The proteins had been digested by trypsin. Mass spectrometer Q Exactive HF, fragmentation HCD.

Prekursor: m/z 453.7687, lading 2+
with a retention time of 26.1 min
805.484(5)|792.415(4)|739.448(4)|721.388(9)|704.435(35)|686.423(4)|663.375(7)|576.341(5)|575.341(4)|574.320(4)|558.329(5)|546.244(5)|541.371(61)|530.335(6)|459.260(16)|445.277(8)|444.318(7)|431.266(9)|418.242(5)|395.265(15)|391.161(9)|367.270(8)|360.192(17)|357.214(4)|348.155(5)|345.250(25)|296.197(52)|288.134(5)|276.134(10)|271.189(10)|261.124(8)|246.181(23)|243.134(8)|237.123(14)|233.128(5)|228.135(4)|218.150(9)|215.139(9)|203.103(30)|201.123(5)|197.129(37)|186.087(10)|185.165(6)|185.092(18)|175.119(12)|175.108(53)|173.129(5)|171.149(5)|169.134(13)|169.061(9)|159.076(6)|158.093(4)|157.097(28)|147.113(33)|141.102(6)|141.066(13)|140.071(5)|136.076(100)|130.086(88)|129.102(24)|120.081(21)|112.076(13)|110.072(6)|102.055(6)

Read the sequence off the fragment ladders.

Taking the precursor at m/z 453.7687 with its charge of 2+, we get a neutral mass of 905.523 Da.

For the y series, read from the C-terminus and start from water plus a proton (19.018):
y1 147.113: +128.095 = K
y2 246.181: +99.068 = V
y3 345.250: +99.069 = V
y4 444.318: +99.068 = V
y5 541.371: +97.053 = P
y6 704.435: +163.064 = Y
y7 805.484: +101.049 = T
Final y -> MH+: 101.05 = T

Peptide match TTYPVVVK; calc. mass 905.522 Da.

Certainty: near certain
Annotated peaks: y1-H2O+ (129.102) | y1-NH3+ (130.086) | Y immonium (136.076) | y1+ (147.113) | int. PV-CO (169.134) | a2+ (175.108) | b2-H2O+ (185.092) | int. PV (197.129) | b2+ (203.103) | int. YP-CO (233.128) | y2+ (246.181) | int. YP (261.124) | y5++ (271.189) | int. PVV (296.197) | y3+ (345.250) | b3-H2O+ (348.155) | int. YPV (360.192) | int. PVVV (395.265) | y4+ (444.318) | int. YPVV (459.260) | y5+ (541.371) | y6+ (704.435) | y7+ (805.484)